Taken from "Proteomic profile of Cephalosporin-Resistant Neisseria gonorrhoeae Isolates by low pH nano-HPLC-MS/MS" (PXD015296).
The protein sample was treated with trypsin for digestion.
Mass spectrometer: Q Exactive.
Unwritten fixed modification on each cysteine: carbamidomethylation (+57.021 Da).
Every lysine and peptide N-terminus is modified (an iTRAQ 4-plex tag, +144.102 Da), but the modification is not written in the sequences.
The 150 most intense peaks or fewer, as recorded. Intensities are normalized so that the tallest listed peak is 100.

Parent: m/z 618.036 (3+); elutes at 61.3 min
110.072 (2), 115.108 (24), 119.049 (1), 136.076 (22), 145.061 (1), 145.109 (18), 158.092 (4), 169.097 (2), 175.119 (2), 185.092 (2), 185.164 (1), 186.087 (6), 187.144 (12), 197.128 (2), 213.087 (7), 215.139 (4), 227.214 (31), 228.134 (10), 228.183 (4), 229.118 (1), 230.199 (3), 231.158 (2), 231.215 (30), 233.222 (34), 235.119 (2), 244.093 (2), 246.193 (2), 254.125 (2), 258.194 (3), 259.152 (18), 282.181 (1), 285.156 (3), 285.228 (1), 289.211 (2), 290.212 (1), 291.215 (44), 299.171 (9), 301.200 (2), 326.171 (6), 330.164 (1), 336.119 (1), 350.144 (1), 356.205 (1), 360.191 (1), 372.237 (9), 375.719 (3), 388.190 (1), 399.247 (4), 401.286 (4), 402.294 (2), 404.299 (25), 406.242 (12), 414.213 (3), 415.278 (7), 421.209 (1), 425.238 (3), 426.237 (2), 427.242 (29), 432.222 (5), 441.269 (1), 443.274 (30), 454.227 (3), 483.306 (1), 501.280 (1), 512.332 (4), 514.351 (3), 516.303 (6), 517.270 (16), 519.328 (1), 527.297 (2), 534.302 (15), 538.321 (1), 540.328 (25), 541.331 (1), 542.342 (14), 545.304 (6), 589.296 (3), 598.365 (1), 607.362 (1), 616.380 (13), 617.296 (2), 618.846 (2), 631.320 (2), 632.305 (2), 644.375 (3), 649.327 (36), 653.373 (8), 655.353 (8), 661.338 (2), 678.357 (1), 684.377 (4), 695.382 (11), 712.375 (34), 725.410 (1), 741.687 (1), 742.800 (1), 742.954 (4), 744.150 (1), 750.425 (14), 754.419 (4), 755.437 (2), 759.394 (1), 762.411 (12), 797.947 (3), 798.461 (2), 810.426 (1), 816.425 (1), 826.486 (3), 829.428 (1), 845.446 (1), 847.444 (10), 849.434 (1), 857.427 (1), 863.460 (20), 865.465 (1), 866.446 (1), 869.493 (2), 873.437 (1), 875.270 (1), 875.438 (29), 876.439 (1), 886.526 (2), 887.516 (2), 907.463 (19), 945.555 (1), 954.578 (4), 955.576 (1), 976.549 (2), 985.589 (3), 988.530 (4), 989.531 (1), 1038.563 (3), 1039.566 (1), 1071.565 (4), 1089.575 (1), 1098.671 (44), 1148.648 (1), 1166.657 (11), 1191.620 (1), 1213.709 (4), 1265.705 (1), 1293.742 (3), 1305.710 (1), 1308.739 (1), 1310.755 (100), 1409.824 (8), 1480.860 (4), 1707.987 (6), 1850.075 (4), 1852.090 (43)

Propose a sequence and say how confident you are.
LNAVPDLVNRPDLK 99%

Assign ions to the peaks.
* 1310.76 = y10
* 1098.67 = y8
* 291.22 = y1
* 1852.09 = precursor
* 443.27 = b3
* 404.30 = y2
* 115.11 = reporter ion
* 145.11 = tag ion
* 542.34 = b4
* 616.38 = y4
* 695.38 = internal-PDLVNR
* 372.24 = b2
* 1409.82 = y11
* 415.28 = a3
* 326.17 = internal-PDL
* 1213.71 = y9
* 754.42 = b6
* 1480.86 = y12
* 425.24 = internal-VPDL
* 258.19 = b1
* 230.20 = a1
* 985.59 = y7
* 1293.74 = y10-17
* 514.35 = a4
* 285.16 = internal-NAV
* 869.49 = y6-17
* 886.53 = y6
* 426.24 = internal-VPDL 13C
* 519.33 = y3
* 483.31 = internal-LVNR
* 598.37 = y4-18
* 607.36 = y9(2+)
Probably mixed in: GETIVDGAVDPHDILR (3+), giving y1 175.12, y3 401.29, b3 432.22, b4 545.30, b5 644.38, y5 653.37, y6 750.43, b7 816.43